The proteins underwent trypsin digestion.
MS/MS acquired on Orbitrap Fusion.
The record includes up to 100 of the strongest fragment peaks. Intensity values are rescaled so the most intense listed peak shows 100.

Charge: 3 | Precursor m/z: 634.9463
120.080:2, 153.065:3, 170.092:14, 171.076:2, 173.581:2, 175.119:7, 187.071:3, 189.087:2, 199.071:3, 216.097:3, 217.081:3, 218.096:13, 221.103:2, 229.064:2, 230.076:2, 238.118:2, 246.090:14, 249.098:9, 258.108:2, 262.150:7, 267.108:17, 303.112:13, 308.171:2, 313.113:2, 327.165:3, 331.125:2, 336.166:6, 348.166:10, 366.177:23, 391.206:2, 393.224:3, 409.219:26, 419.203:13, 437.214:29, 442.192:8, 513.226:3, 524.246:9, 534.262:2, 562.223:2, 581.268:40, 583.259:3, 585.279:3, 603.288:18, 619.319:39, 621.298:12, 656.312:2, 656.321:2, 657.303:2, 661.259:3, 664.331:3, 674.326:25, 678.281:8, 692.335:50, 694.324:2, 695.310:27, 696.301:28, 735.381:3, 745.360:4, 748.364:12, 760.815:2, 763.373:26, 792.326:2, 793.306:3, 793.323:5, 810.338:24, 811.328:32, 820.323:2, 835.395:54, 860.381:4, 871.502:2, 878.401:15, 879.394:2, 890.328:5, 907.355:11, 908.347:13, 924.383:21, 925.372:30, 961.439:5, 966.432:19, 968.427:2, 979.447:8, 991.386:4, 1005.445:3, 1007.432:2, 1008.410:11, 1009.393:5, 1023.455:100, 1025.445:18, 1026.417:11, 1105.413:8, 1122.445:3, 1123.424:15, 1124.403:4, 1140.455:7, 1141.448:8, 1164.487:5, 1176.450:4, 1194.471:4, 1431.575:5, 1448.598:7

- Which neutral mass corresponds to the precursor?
  Result 1901.817 Da; calc: (m/z − 1.00728) × 3.

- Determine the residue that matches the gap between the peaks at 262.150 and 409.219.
  Observed difference: 147.069. Matching residue: phenylalanine (F). Residue mass: 147.068.

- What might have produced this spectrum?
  {"EHVAPSAADTNDNGDFSR": "high"}

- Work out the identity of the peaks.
  175.119 [y1] | 262.150 [y2] | 409.219 [y3] | 524.246 [y4] | 581.268 [y5] | 695.310 [y6] | 810.338 [y7] | 924.383 [y8] | 1140.455 [y10] | 267.108 [b2] | 366.177 [b3] | 437.214 [b4] | 534.262 [b5] | 621.298 [b6] | 692.335 [b7] | 763.373 [b8] | 878.401 [b9] | 979.447 [b10] | 391.206 [y3-H2O] | 678.281 [y6-NH3] | 792.326 [y7-H2O] | 793.306 [y7-NH3] | 907.355 [y8-NH3] | 1008.410 [y9-NH3] | 1122.445 [y10-H2O] | 1123.424 [y10-NH3] | 562.223 [y10-NH3++] | 1194.471 [y11-NH3] | 1448.598 [y14-H2O] | 760.815 [y15-NH3++] | 249.098 [b2-H2O] | 419.203 [b4-H2O] | 603.288 [b6-H2O] | 674.326 [b7-H2O] | 745.360 [b8-H2O] | 961.439 [b10-H2O] | 735.381 [a8] | 187.071 [internal-AD] | 189.087 [internal-DT-CO] | 199.071 [internal-DT-H2O] | 216.097 [internal-TN] | 217.081 [internal-DT] | 230.076 [internal-ND] | 258.108 [internal-AAD] | 308.171 [internal-HVA] | 313.113 [internal-DTN-H2O] | 327.165 [internal-APSA] | 331.125 [internal-DTN] | 442.192 [internal-PSAAD] | 120.080 [imm F]

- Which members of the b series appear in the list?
  b2, b3, b4, b5, b6, b7, b8, b9 and b10.

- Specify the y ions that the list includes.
  y1, y2, y3, y4, y5, y6, y7, y8 and y10.

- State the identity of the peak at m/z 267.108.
  The peak at m/z 267.108 comes from b2, that is, the first 2 residues (EH), charge 1+.

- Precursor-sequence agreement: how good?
  The expected m/z is 634.9453, making the error +1.6 ppm.